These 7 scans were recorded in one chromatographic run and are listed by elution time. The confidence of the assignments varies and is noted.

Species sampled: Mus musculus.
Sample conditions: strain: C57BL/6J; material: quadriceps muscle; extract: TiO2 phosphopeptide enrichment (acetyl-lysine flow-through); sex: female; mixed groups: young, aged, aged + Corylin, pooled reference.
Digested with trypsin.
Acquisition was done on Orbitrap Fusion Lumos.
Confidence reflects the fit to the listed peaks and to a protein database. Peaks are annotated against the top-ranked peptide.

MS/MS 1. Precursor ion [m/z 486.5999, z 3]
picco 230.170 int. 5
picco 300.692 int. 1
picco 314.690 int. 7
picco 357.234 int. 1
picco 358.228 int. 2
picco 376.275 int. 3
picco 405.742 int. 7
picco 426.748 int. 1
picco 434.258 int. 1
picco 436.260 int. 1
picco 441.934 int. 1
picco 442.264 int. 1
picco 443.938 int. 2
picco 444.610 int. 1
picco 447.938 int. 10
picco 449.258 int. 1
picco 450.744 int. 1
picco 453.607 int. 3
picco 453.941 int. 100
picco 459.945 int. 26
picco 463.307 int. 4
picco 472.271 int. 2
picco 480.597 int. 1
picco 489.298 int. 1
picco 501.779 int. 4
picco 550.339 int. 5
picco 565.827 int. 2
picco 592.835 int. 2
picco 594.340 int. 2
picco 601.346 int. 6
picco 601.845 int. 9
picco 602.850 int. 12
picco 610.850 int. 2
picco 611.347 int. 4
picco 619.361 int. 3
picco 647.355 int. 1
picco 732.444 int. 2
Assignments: 376.275 [y1] | 463.307 [y2] | 550.339 [y3] | 358.228 [b1] | 472.271 [b2] | 314.690 [b3^2] | 619.361 [y4-H3PO4] | 732.444 [y5-H3PO4] | 611.347 [b3-NH3] | 405.742 [b5-H3PO4^2] | 449.258 [b6-H3PO4^2] | 453.941 [parent-H3PO4^3] | 480.597 [parent-H2O^3] | 230.170 [tag ion]
Putative peptide: [TMT6plex]-QNRLS[Phospho]SSK[TMT6plex], 0.98
Chemical formula: C52[13C]8H107N16[15N]2O21P
Matched intensity: 61%
Bond coverage: 6 of 7

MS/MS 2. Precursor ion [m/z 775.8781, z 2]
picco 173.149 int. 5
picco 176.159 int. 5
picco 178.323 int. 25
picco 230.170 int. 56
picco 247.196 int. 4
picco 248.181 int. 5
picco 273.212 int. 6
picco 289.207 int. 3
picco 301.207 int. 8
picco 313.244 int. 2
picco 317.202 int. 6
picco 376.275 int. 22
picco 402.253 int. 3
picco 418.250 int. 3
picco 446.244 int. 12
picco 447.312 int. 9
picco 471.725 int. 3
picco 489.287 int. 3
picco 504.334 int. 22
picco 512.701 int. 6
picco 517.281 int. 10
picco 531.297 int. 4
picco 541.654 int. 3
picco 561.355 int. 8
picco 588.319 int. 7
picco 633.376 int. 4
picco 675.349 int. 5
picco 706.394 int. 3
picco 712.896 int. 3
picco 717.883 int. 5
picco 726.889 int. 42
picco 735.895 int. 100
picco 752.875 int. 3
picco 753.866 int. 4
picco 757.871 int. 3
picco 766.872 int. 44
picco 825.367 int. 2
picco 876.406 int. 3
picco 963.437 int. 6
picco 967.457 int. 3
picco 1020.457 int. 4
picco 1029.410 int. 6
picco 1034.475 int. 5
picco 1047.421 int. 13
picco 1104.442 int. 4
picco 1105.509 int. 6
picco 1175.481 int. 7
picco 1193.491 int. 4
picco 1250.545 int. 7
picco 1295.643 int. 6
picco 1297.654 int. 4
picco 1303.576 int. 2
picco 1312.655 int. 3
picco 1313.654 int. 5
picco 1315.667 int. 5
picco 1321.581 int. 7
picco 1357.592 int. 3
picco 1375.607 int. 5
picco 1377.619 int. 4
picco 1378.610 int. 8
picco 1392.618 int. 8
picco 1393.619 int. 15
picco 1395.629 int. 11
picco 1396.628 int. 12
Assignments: 376.275 [y1] | 504.334 [y2] | 706.394 [y4] | 1020.457 [y6] | 1250.545 [y8] | 301.207 [b1] | 402.253 [b2] | 531.297 [b3] | 1047.421 [b7] | 1175.481 [b8] | 1029.410 [b7-H2O] | 273.212 [a1] | 726.889 [parent-H3PO4^2] | 766.872 [parent-H2O^2] | 230.170 [tag ion]
Putative peptide: [TMT6plex]-ATEY[Phospho]ASDQK[TMT6plex], 0.99
Chemical formula: C58[13C]8H106N13[15N]2O25P
Matched intensity: 40%
Bond coverage: 6 of 8
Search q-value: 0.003

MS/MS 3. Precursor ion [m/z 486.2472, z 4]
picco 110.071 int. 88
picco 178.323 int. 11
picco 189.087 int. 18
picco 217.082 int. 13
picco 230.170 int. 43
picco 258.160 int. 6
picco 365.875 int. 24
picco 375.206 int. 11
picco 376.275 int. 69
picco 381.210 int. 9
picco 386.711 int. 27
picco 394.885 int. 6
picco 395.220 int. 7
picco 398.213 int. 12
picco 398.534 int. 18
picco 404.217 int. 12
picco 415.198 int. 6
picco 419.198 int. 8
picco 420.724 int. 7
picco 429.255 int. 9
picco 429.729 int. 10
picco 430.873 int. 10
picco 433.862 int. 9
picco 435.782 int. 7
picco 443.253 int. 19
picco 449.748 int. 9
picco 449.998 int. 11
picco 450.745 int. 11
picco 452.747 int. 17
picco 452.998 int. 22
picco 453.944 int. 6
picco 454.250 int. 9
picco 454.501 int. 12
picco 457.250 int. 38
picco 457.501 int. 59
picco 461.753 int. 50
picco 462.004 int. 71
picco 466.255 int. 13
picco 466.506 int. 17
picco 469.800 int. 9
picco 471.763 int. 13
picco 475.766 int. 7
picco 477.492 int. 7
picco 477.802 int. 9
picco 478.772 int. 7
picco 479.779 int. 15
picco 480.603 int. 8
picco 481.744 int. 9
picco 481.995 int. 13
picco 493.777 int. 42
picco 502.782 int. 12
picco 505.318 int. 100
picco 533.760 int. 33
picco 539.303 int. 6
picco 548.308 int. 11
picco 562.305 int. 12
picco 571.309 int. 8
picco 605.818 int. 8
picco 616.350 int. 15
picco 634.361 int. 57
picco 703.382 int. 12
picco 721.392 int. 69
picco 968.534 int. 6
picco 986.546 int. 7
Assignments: 376.275 [y1] | 505.318 [y2] | 634.361 [y3] | 721.392 [y4] | 429.729 [y5^2] | 258.160 [b2^2] | 616.350 [y3-H2O] | 703.382 [y4-H2O] | 420.724 [y5-H2O^2] | 571.309 [y8-H2O^2] | 386.711 [b5-H3PO4^2] | 443.253 [b6-H3PO4^2] | 986.546 [b7-H3PO4] | 493.777 [b7-H3PO4^2] | 533.760 [b7-H2O^2] | 562.305 [b8-H3PO4^2] | 605.818 [b9-H3PO4^2] | 461.753 [parent-H3PO4^4] | 481.744 [parent-H2O^4] | 481.995 [parent-NH3^4] | 189.087 [int. SE-CO] | 217.082 [int. SE] | 110.071 [immonium H] | 230.170 [tag ion] | 462.004 [parent-H3PO4^4 13C]
Putative peptide: [TMT6plex]-ERT[Phospho]SSLTHSEEK[TMT6plex], 0.55; alternatively [TMT6plex]-ERTSS[Phospho]LTHSEEK[TMT6plex], 0.25; alternatively [TMT6plex]-ERTS[Phospho]SLTHSEEK[TMT6plex], 0.20

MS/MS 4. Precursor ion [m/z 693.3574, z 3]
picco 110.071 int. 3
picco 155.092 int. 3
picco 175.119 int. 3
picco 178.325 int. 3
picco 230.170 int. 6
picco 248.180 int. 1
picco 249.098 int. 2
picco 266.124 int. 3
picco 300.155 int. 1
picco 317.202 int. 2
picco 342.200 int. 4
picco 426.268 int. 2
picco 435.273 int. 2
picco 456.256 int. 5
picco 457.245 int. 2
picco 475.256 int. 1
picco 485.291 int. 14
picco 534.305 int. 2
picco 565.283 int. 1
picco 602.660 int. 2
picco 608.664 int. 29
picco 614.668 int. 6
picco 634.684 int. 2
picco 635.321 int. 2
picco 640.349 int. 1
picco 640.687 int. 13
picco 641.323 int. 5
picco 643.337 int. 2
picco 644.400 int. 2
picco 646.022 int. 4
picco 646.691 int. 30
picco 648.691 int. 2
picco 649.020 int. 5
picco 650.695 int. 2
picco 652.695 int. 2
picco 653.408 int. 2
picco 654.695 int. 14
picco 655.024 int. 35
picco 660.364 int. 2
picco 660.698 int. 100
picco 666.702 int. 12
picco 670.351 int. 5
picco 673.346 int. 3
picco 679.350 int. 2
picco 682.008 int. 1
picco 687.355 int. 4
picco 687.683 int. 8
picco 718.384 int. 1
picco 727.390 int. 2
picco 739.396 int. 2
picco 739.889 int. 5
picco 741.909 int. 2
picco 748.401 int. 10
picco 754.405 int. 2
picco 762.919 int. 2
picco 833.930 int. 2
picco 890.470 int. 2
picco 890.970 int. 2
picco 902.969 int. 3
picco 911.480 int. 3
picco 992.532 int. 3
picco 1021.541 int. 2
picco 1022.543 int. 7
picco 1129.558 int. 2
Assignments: 175.119 [y1] | 456.256 [y4] | 342.200 [y6^2] | 457.245 [y8^2] | 1129.558 [y10] | 565.283 [y10^2] | 643.337 [y11^2] | 748.401 [y13^2] | 317.202 [b1] | 475.256 [b6^2] | 739.396 [y13-H2O^2] | 739.889 [y13-NH3^2] | 485.291 [b3-H3PO4] | 426.268 [b6-H3PO4^2] | 534.305 [b8-H3PO4^2] | 762.919 [b12-H3PO4^2] | 660.698 [parent-H3PO4^3] | 687.355 [parent-H2O^3] | 687.683 [parent-NH3^3] | 230.170 [tag ion]
Putative peptide: [TMT6plex]-SVS[Phospho]PLRSETEARPPSR, 0.98
Chemical formula: C81[13C]4H146N26[15N]O31P
Matched intensity: 43%
Bond coverage: 8 of 15
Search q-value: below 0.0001

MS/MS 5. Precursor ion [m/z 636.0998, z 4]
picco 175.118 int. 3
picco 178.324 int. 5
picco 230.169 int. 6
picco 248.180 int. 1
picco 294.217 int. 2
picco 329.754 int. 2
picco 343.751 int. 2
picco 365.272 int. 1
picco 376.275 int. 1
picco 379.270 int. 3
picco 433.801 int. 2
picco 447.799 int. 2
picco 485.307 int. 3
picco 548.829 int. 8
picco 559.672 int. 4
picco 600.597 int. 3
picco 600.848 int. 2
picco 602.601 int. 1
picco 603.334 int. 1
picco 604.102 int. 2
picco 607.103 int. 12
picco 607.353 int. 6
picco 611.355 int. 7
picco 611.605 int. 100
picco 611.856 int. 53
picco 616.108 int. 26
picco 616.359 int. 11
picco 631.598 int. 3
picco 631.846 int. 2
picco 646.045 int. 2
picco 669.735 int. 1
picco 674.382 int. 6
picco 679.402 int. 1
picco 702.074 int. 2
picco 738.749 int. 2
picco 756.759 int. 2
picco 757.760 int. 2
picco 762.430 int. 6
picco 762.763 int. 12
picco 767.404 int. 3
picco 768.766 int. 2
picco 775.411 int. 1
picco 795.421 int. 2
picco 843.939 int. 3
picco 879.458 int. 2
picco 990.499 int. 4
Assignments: 175.118 [y1] | 767.404 [y7] | 294.217 [b1^2] | 343.751 [b2^2] | 379.270 [b3^2] | 447.799 [b4^2] | 548.829 [b6^2] | 485.307 [b7^3] | 990.499 [y10-H3PO4] | 674.382 [y11-H3PO4^2] | 775.411 [y13-H3PO4^2] | 843.939 [y14-H3PO4^2] | 879.458 [y15-H3PO4^2] | 611.605 [parent-H3PO4^4] | 631.598 [parent-H2O^4] | 631.846 [parent-NH3^4] | 230.169 [tag ion] | 611.856 [parent-H3PO4^4 13C]
Putative peptide: [TMT6plex]-K[TMT6plex]VAHSDK[TMT6plex]PGS[Phospho]TSAVSFR, 0.85; alternatively [TMT6plex]-K[TMT6plex]VAHSDK[TMT6plex]PGSTSAVS[Phospho]FR, 0.05; alternatively [TMT6plex]-K[TMT6plex]VAHSDK[TMT6plex]PGSTS[Phospho]AVSFR, 0.05
Chemical formula: C100[13C]12H185N27[15N]3O34P
Matched intensity: 63%
Bond coverage: 8 of 16
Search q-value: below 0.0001

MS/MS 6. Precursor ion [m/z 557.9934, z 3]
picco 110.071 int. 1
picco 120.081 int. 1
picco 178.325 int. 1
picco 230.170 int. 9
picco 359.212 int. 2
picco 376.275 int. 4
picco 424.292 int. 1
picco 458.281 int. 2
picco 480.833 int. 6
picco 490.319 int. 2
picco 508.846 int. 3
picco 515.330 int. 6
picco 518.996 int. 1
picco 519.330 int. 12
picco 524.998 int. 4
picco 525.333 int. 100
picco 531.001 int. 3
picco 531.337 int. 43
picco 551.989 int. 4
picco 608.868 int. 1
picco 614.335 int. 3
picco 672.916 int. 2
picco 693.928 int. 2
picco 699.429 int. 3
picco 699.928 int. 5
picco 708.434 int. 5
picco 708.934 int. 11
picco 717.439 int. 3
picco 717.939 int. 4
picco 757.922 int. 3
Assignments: 376.275 [y1] | 490.319 [y2] | 424.292 [y3^2] | 480.833 [y4^2] | 359.212 [b1] | 458.281 [b2] | 614.335 [b4-H3PO4] | 525.333 [parent-H3PO4^3] | 551.989 [parent-H2O^3] | 230.170 [tag ion]
Putative peptide: [TMT6plex]-EVS[Phospho]SLK[TMT6plex]NK[TMT6plex], 0.50; alternatively [TMT6plex]-EVSS[Phospho]LK[TMT6plex]NK[TMT6plex], 0.50

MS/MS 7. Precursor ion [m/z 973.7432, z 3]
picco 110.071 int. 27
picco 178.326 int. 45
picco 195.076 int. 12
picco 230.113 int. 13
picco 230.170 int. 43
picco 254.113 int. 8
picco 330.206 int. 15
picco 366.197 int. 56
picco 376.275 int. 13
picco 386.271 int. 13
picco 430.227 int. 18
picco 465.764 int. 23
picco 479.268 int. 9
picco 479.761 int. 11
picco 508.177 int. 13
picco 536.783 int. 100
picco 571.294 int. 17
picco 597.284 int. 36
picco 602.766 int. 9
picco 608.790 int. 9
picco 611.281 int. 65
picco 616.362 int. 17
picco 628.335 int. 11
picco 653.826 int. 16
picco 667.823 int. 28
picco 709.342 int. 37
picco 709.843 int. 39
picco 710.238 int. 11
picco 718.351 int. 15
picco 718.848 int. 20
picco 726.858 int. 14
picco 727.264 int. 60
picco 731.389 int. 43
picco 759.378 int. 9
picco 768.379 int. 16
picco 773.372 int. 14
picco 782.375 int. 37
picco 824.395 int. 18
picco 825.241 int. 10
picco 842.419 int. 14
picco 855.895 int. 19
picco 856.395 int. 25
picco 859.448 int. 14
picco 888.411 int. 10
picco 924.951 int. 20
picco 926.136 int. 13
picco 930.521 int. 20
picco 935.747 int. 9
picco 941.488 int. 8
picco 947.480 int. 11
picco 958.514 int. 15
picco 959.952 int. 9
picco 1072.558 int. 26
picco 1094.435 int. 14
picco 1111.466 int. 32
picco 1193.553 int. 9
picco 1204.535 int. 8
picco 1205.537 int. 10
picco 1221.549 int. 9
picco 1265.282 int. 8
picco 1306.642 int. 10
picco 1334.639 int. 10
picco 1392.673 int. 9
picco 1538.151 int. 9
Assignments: 825.241 [y7] | 386.271 [b1] | 616.362 [b3] | 731.389 [b4] | 366.197 [b4^2] | 859.448 [b5] | 430.227 [b5^2] | 958.514 [b6] | 479.761 [b6^2] | 1072.558 [b7] | 536.783 [b7^2] | 1221.549 [b8] | 611.281 [b8^2] | 1334.639 [b9] | 667.823 [b9^2] | 718.351 [b10^2] | 782.375 [b11^2] | 855.895 [b12^2] | 727.264 [y7-H3PO4] | 1111.466 [y11-H3PO4] | 842.419 [b5-NH3] | 941.488 [b6-NH3] | 1204.535 [b8-NH3] | 602.766 [b8-NH3^2] | 709.342 [b10-H2O^2] | 773.372 [b11-H2O^2] | 930.521 [a6] | 1193.553 [a8] | 1306.642 [a9] | 230.113 [int. TQ] | 110.071 [immonium H] | 230.170 [tag ion] | 709.843 [b10-H2O^2 13C] | 718.848 [b10^2 13C] | 856.395 [b12^2 13C] | 1205.537 [b8-NH3 13C]
Putative peptide: [TMT6plex]-RTEDQVNC[Methylthio]LTQM[Oxidation]PSSIHSDGES[Phospho]N, 0.60; alternatively [TMT6plex]-RTEDQVNC[Methylthio]LTQM[Oxidation]PSSIHS[Phospho]DGESN, 0.35